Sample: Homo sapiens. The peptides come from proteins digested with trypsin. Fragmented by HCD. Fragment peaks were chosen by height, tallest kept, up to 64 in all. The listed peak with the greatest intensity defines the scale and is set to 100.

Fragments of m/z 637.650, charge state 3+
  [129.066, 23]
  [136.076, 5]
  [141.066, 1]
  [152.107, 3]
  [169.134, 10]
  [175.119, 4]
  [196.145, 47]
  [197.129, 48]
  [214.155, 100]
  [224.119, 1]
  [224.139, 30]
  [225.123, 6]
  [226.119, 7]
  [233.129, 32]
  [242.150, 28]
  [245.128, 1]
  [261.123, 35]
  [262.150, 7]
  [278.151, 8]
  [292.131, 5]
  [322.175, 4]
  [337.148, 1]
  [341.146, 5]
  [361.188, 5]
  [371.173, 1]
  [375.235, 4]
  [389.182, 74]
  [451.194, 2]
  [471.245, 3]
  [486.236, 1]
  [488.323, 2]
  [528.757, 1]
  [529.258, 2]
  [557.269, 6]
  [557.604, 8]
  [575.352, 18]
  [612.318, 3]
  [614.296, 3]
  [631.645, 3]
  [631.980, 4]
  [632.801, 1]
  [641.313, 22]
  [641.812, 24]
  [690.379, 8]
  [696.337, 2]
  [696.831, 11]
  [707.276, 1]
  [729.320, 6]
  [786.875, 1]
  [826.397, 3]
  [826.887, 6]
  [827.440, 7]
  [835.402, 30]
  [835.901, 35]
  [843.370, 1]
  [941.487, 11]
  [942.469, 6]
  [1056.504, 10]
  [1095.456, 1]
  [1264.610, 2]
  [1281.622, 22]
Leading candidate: QIPYQPQN[Deamidated]NHDSLLSR
Estimated probability: 85%
Alternatives: QIPYQPQNN[Deamidated]HDSLLSR, probability 15%
Modifications: deamidation on N8 | Elemental formula: C82H127N25O28 | Protein: Tubby-related protein 3 (TULP3, O75386) | Location: 334-349 | Species: Homo sapiens | Residues whose order the peaks leave open: Q1-I2, Y4-Q5, P6-Q7
Peak identities, assuming the first:
175.119 y1
262.150 y2
375.235 y3
488.323 y4
575.352 y5
690.379 y6
827.440 y7
941.487 y8
471.245 y8++
1056.504 y9
528.757 y9++
1281.622 y11
641.313 y11++
786.875 y13++
835.402 y14++
557.269 y14+++
242.150 b2
245.128 y2-NH3
632.801 y11-NH3++
696.337 y12-H2O++
696.831 y12-NH3++
826.397 y14-H2O++
826.887 y14-NH3++
224.139 b2-H2O
225.123 b2-NH3
322.175 b3-NH3
612.318 b5-H2O
214.155 a2
631.645 p-H2O+++
631.980 p-NH3+++
226.119 int. QP
233.129 int. PY-CO
261.123 int. PY
292.131 int. YQ
341.146 int. PQN[Deamidated]
389.182 int. PYQ
486.236 int. PYQP
614.296 int. PYQPQ
707.276 int. PQN[Deamidated]NHD
729.320 int. PYQPQN[Deamidated]
136.076 immonium Y
529.258 y9++ 13C
557.604 y14+++ 13C
641.812 y11++ 13C
835.901 y14++ 13C